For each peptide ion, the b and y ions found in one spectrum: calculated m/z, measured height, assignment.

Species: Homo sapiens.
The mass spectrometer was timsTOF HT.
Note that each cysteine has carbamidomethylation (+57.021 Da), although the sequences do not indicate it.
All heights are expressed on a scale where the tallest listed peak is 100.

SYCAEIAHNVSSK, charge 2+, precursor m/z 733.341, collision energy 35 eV
251.103  100 b2
321.177  41 y3
411.133  42 b3
482.170  39 b4
534.288  20 y5
611.213  41 b5
671.347  28 y6
724.297  19 b6
742.384  51 y7
795.334  15 b7
855.468  40 y8
984.511  20 y9
1046.436  12 b9
1055.548  20 y10
1145.504  33 b10
1215.579  14 y11
1232.536  20 b11

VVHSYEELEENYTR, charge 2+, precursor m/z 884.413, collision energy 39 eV
336.203  100 b3
423.235  33 b4
439.230  20 y3
553.273  24 y4
586.298  40 b5
682.315  43 y5
715.341  53 b6
811.358  25 y6
844.384  54 b7
924.442  27 y7
957.468  25 b8
1053.485  43 y8
1086.510  21 b9
1182.527  31 y9
1329.596  18 b11
1345.591  41 y10
1432.623  41 y11

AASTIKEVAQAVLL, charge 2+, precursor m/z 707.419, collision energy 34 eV
245.186  83 y2
344.254  31 y3
415.292  100 y4
572.340  72 b6
701.383  21 b7
800.451  79 b8
842.498  69 y8
871.488  45 b9
999.547  29 b10
1070.584  25 b11
1169.652  66 b12

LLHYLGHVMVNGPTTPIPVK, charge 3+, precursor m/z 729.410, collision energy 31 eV
343.234  100 y3
417.735  70 b7^2+
553.371  36 y5
561.830  66 y11^2+
582.323  61 b10^2+
640.382  63 b5
654.419  30 y6
667.856  79 b12^2+
852.519  53 y8
909.540  53 y9
911.998  63 y17^2+
922.498  89 b17^2+
980.527  43 y18^2+
1023.583  47 y10
1122.652  53 y11
1163.639  41 b10
1253.692  53 y12

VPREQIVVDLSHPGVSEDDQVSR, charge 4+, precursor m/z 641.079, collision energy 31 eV
411.745  53 b7^2+
604.305  48 y5
610.331  31 b5
663.308  100 y12^2+
687.380  73 b12^2+
723.415  35 b6
820.879  38 y15^2+
822.483  35 b7
848.374  19 y7
870.413  42 y16^2+
919.948  56 y17^2+

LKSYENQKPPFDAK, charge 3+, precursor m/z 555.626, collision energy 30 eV
577.298  50 y5
621.324  36 b5
674.351  87 y6
712.346  100 y12^2+
724.364  77 b12^2+
776.394  100 y13^2+
802.446  80 y7
1044.547  48 y9

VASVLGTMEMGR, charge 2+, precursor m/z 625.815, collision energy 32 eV
363.181  98 y3
492.223  71 y4
623.264  68 y5
724.312  39 y6
759.407  97 b8
781.333  47 y7
894.417  73 y8
993.486  100 y9
1080.518  36 y10
1151.555  48 y11

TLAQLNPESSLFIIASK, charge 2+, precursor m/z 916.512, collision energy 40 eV
286.176  93 b3
414.235  67 b4
418.266  79 y4
527.319  47 b5
531.350  71 y5
641.362  75 b6
678.419  35 y6
791.503  54 y7
878.535  99 y8
1094.609  46 y10
1191.662  40 y11
1305.705  100 y12
1546.848  52 y14

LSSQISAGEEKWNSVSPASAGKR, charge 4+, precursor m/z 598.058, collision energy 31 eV
343.701  100 y7^2+
360.235  25 y3
387.217  44 y8^2+
518.305  33 y5
529.298  11 b5
589.342  36 y6
630.328  40 y12^2+
686.394  26 y7
773.426  50 y8
851.929  41 y16^2+
872.495  30 y9
887.448  24 y17^2+
930.964  43 y18^2+
959.527  28 y10
987.506  44 y19^2+

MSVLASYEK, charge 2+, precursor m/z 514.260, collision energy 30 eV
276.155  40 y2
318.148  53 b3
439.219  26 y3
526.251  36 y4
597.288  57 y5
710.372  92 y6
809.440  63 y7
896.472  100 y8

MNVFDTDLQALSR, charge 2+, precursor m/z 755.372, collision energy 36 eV
246.091  24 b2
345.159  95 b3
375.235  100 y3
446.272  42 y4
492.228  29 b4
687.415  36 y6
802.442  16 y7
903.489  57 y8
1018.516  13 y9
1165.585  38 y10

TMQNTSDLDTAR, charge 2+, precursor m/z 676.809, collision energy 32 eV
361.154  83 b3
462.231  49 y4
575.315  51 y5
576.245  88 b5
690.342  60 y6
777.374  56 y7
878.421  100 y8
992.464  34 y9
1120.523  43 y10